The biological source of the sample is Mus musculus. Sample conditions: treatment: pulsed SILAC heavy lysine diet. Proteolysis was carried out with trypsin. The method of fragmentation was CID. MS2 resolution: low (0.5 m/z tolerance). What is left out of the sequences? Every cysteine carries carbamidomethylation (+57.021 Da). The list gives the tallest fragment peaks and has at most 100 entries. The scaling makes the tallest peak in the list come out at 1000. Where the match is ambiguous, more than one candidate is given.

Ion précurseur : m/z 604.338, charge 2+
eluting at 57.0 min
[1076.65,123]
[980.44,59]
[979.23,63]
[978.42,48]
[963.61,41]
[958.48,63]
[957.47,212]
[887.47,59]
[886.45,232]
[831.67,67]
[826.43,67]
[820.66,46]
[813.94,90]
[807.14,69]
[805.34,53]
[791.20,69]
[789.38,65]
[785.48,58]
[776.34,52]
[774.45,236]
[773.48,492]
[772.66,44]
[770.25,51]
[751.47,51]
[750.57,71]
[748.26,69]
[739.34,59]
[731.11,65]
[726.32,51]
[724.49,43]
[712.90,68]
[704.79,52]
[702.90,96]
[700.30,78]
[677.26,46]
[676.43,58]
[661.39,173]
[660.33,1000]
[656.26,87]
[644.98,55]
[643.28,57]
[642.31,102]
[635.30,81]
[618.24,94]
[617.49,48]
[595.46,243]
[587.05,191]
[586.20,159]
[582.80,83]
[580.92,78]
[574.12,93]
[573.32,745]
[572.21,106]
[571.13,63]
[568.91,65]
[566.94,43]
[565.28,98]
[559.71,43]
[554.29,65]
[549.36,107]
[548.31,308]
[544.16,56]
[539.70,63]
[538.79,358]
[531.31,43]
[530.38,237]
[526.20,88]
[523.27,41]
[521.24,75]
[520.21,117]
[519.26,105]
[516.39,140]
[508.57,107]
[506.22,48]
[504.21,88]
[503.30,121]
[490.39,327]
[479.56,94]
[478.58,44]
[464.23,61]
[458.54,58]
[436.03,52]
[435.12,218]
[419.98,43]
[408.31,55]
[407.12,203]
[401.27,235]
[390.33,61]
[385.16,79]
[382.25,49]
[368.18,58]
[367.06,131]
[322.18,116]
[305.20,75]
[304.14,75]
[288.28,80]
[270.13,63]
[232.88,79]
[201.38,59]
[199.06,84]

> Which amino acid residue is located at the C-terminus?
L/I, that is, leucine or isoleucine.

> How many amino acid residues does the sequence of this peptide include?
Length: 11 residues.

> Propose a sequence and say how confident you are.
YSALLSGDLRI
Estimated confidence: 99%

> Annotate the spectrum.
m/z 660.33: y6
m/z 573.32: y5
m/z 773.48: y7
m/z 538.79: b10++
m/z 548.31: b5
m/z 595.46: precursor-H2O++
m/z 774.45: y7 iso1
m/z 401.27: y3
m/z 886.45: y8
m/z 435.12: b4
m/z 957.47: y9
m/z 407.12: a4
m/z 661.39: y6 iso1
m/z 516.39: y4
m/z 1076.65: b10
m/z 322.18: b3
m/z 549.36: b5 iso1
m/z 642.31: y6-H2O
m/z 479.56: y9++
m/z 574.12: y5 iso1
m/z 635.30: b6
m/z 288.28: y2
m/z 304.14: b3-H2O
m/z 789.38: b8-H2O
m/z 958.48: y9 iso1
m/z 270.13: y2-H2O
m/z 887.47: y8 iso1
m/z 436.03: b4 iso1